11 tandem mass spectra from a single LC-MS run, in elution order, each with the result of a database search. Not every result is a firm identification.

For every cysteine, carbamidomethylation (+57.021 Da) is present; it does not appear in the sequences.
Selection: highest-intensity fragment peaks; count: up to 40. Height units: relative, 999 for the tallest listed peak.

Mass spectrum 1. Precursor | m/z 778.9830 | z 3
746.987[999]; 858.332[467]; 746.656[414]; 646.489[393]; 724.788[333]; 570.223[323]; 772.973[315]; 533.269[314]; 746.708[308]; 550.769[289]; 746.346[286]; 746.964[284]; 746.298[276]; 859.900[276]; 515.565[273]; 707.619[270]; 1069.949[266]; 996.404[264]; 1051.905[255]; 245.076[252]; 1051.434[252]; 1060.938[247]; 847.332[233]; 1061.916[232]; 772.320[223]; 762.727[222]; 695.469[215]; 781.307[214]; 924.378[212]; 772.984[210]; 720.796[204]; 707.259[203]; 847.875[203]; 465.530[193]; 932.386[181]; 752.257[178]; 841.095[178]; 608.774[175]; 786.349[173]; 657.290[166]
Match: VDEEATEKKSDGACDS(+79.97)PSSDK (35%); VDEEATEKKS(+79.97)DGACDSPSSDK (20%)
Fragment annotation (first sequence):
781.31 → y14²⁺
996.40 → y18²⁺
1060.94 → y19²⁺ +E
707.62 → y19³⁺
772.32 → y14-H2O²⁺
1051.91 → y19-H2O²⁺
550.77 → b10-NH3²⁺
772.97 → precursor-H2O³⁺

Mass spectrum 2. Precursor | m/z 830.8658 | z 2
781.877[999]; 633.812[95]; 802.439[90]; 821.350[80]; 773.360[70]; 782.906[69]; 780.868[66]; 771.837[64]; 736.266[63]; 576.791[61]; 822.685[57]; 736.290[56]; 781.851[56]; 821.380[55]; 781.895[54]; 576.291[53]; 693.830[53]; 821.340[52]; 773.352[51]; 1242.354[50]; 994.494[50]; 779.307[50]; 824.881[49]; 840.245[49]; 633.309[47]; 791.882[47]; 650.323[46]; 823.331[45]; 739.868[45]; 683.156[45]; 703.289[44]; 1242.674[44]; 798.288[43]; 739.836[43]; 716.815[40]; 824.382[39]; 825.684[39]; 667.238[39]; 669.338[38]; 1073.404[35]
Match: LDS(+79.97)DRVSSASSTAER (80%)
Fragment annotation:
650.32 → y6
994.49 → y10
633.31 → y12²⁺ +DR
716.82 → y13²⁺ +S(+79.97)
667.24 → b5
781.88 → precursor-H3PO4²⁺

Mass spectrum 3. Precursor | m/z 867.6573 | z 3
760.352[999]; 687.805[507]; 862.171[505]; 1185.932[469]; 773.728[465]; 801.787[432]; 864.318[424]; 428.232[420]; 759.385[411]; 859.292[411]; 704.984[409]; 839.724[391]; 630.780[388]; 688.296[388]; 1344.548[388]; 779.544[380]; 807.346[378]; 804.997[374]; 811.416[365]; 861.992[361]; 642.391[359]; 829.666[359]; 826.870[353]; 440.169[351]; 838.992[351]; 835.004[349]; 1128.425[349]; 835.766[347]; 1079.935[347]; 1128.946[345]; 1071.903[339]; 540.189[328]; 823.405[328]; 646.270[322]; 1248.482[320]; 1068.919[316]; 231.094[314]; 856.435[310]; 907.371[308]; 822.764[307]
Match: TEDGGEFEEGASENNAKES(+79.97)S(+79.97)PEK (40%); TEDGGEFEEGAS(+79.97)ENNAKESS(+79.97)PEK (15%)
Fragment annotation (first sequence):
1128.43 → y20²⁺
1185.93 → y21²⁺ +D
231.09 → b2 +TE
835.00 → precursor-H3PO4³⁺
861.99 → precursor-NH3³⁺

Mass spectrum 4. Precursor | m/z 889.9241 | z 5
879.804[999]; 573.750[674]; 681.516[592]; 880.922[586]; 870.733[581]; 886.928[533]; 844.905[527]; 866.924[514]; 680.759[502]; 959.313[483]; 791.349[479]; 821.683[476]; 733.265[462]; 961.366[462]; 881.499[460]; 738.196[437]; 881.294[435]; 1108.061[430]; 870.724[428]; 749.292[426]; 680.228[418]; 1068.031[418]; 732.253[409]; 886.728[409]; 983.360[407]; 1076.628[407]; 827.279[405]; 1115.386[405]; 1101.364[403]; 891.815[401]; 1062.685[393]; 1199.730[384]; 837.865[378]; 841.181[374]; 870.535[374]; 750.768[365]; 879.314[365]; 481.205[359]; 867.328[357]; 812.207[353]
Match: LDDHEEEEEEDEEPS(+79.97)HNEDHDADDEDDSHMESAEVEK (35%); LDDHEEEEEEDEEPSHNEDHDADDEDDSHMES(+79.97)AEVEK (20%); LDDHEEEEEEDEEPSHNEDHDADDEDDS(+79.97)HMESAEVEK (5%)
Fragment annotation (first sequence):
573.75 → y10²⁺
961.37 → y17²⁺
481.21 → b4

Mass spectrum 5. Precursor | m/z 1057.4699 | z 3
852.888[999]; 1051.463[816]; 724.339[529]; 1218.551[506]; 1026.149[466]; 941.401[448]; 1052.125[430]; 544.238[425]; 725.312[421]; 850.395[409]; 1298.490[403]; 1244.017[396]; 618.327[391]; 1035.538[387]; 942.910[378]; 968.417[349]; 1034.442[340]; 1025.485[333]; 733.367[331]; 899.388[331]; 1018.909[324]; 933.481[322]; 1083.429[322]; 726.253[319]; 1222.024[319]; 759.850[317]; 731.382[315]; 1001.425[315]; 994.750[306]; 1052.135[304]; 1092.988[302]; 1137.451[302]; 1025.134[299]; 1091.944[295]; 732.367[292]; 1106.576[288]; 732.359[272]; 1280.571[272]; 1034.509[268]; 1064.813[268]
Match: AVGAQASVGS(+79.97)RSEGEGEAASADDGSLNTSGAGPK (35%); AVGAQASVGSRS(+79.97)EGEGEAASADDGSLNTSGAGPK (30%); AVGAQAS(+79.97)VGSRSEGEGEAASADDGSLNTSGAGPK (15%)
Fragment annotation (first sequence):
731.38 → y8
1218.55 → y13
724.34 → y16²⁺ +ASA
759.85 → y17²⁺ +A
852.89 → y19²⁺ +GE
1244.02 → y26²⁺
1280.57 → b13
941.40 → b20²⁺
1034.44 → b22²⁺ +AD
1091.94 → b23²⁺ +D
1001.43 → y22-H2O²⁺
725.31 → b15-NH3²⁺
968.42 → b21-NH3²⁺
1083.43 → b23-NH3²⁺
1051.46 → precursor-H2O³⁺

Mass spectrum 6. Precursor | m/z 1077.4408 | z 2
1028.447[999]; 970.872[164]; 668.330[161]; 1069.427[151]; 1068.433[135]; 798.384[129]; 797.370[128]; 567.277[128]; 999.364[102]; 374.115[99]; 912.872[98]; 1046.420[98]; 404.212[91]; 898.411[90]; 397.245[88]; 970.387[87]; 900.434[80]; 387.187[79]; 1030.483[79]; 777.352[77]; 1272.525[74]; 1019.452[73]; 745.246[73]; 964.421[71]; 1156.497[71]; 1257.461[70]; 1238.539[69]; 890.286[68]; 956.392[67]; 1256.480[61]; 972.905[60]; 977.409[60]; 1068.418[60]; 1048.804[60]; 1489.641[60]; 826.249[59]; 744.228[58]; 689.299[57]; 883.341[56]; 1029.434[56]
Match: LTSIGS(+79.97)DEDEETETYQEK (50%); LTS(+79.97)IGSDEDEETETYQEK (35%); LT(+79.97)SIGSDEDEETETYQEK (15%)
Fragment annotation (first sequence):
404.21 → y3 +QEK
567.28 → y4 +Y
668.33 → y5 +T
797.37 → y6 +E
898.41 → y7 +T
1156.50 → y9 +EE
970.39 → y16²⁺
883.34 → b8
1256.48 → b11 +DEE
387.19 → y3-NH3
397.25 → b4-H2O
1029.43 → b10-H3PO4
1489.64 → b14-H3PO4
1028.45 → precursor-H3PO4²⁺
1068.43 → precursor-H2O²⁺

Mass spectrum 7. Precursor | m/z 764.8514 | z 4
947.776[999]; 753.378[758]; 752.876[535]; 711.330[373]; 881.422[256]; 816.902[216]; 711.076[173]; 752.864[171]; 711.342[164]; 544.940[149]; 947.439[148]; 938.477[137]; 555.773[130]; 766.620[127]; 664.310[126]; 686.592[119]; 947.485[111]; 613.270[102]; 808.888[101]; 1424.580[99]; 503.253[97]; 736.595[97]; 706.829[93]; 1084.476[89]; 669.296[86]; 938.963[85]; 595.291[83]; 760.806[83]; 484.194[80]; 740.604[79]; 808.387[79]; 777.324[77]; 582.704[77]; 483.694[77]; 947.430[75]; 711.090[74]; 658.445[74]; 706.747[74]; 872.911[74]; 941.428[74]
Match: S(+79.97)EPVKEESSELEQPFAQDTSSVGPDRK (40%); SEPVKEES(+79.97)SELEQPFAQDTSSVGPDRK (10%); SEPVKEESS(+79.97)ELEQPFAQDTSSVGPDRK (5%)
Fragment annotation (first sequence):
595.29 → y11²⁺
752.88 → y14²⁺ +PFA
816.90 → y15²⁺ +Q
544.94 → y15³⁺
881.42 → y16²⁺ +E
483.69 → b8²⁺
1424.58 → b12
808.39 → y15-NH3²⁺
872.91 → y16-NH3²⁺
1084.48 → b10-H3PO4
484.19 → b8²⁺ iso1
753.38 → y14²⁺ iso1
808.89 → y15-NH3²⁺ iso1

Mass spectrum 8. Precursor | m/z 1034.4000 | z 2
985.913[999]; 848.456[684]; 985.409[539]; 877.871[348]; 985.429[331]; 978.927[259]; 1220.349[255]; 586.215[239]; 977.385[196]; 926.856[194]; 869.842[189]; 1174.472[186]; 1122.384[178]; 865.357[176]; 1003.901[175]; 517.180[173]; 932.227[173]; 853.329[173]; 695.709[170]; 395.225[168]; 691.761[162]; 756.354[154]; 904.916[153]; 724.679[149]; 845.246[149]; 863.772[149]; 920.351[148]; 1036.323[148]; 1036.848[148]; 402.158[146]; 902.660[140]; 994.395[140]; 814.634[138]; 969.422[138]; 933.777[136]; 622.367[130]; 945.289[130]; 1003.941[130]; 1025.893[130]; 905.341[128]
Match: SQDADS(+79.97)PGSS(+79.97)GAPENLTFK (55%); SQDADS(+79.97)PGS(+79.97)SGAPENLTFK (25%); SQDADSPGS(+79.97)S(+79.97)GAPENLTFK (5%)
Fragment annotation (first sequence):
395.23 → y3 +TFK
622.37 → y5 +NL
848.46 → y7 +PE
926.86 → y17²⁺
402.16 → b4
517.18 → b5 +D
1220.35 → b12
877.87 → y17-H3PO4²⁺
586.22 → b6-H3PO4
1122.38 → b12-H3PO4
985.41 → precursor-H3PO4²⁺
1025.89 → precursor-NH3²⁺
985.91 → precursor-H3PO4²⁺ iso1

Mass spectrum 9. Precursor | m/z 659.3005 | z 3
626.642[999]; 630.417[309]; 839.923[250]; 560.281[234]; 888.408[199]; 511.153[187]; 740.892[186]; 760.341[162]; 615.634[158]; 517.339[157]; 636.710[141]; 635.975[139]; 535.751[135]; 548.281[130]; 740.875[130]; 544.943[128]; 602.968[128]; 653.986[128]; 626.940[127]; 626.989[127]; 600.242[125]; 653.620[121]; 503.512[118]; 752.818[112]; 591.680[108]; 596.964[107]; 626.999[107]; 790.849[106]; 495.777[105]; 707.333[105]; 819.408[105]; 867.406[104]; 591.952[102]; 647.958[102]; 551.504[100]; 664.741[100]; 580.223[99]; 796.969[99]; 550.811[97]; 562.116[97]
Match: AESQNTFEET(+79.97)ELELKK (25%); AES(+79.97)QNTFEETELELKK (20%); AESQNT(+79.97)FEETELELKK (10%)
Fragment annotation (first sequence):
517.34 → y4
630.42 → y5 +L
888.41 → y14²⁺
760.34 → b7-H2O
626.64 → precursor-H3PO4³⁺
653.62 → precursor-NH3³⁺

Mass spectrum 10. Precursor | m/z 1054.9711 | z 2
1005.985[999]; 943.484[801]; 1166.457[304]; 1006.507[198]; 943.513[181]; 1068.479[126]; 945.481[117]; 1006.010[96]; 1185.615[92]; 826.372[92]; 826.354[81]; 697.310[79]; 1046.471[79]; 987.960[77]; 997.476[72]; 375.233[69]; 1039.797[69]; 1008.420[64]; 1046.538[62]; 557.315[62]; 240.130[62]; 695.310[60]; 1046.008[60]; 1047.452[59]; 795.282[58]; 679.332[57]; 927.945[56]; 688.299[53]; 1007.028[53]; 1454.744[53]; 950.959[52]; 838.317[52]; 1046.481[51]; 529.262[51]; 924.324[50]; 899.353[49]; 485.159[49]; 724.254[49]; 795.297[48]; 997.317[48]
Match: VGDGDLS(+79.97)AEEIPENEVSLR (90%)
Modified residues: phosphorylation on S7
Fragment annotation:
375.23 → y3 +SLR
943.48 → y8
1185.62 → y10 +EI
724.25 → b7
795.30 → b8 +A
924.32 → b9 +E
1166.46 → b11 +EI
927.95 → y17-H3PO4²⁺
697.31 → b8-H3PO4
826.35 → b9-H3PO4
1068.48 → b11-H3PO4
1005.99 → precursor-H3PO4²⁺
1046.47 → precursor-NH3²⁺

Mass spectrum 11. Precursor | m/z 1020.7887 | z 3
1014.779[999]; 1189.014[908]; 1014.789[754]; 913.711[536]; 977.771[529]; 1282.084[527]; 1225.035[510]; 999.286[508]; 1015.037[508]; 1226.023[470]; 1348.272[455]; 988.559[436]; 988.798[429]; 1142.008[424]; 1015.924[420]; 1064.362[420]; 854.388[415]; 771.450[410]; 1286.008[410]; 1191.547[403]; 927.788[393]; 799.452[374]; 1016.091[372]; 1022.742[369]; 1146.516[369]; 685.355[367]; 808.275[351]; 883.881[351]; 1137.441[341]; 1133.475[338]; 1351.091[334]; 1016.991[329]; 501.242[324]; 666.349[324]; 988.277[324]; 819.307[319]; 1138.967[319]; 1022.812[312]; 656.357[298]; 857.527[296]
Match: EVGDVIALSDITSSGAADRSQEPS(+79.97)PVGS(+79.97)R (25%); EVGDVIALSDITSSGAADRS(+79.97)QEPS(+79.97)PVGSR (10%)
Fragment annotation (first sequence):
1189.01 → y22²⁺
977.77 → y28³⁺
1282.08 → b25²⁺
666.35 → b7-H2O
1225.04 → b24-NH3²⁺
1014.79 → precursor-H2O³⁺

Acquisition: Sample from Homo sapiens. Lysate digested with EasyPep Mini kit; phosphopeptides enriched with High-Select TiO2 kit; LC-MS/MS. Conditions of this sample: strain: HEK293T; material: cell lysate; extract: TiO2 phosphopeptide enrichment; genotype: GFP only (control). Digest: trypsin.